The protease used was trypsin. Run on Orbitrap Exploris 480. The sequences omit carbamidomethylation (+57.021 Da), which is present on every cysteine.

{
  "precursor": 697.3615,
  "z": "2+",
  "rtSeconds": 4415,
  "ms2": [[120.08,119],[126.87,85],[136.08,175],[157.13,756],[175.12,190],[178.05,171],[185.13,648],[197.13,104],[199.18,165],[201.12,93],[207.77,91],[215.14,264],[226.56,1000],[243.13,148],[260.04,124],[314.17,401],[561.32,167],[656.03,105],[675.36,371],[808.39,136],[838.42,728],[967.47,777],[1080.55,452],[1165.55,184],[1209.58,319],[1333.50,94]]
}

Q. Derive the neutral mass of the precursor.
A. 1392.708 Da, obtained as 2 × (m/z − 1.00728).

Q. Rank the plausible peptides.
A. ALELEYNMALAR
Confidence: almost certain

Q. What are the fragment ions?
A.
  175.12 y1
  561.32 y5
  675.36 y6
  838.42 y7
  967.47 y8
  1080.55 y9
  185.13 b2
  314.17 b3
  157.13 a2
  215.14 internal LE-CO
  243.13 internal LE
  136.08 immonium Y

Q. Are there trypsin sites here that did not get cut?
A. None.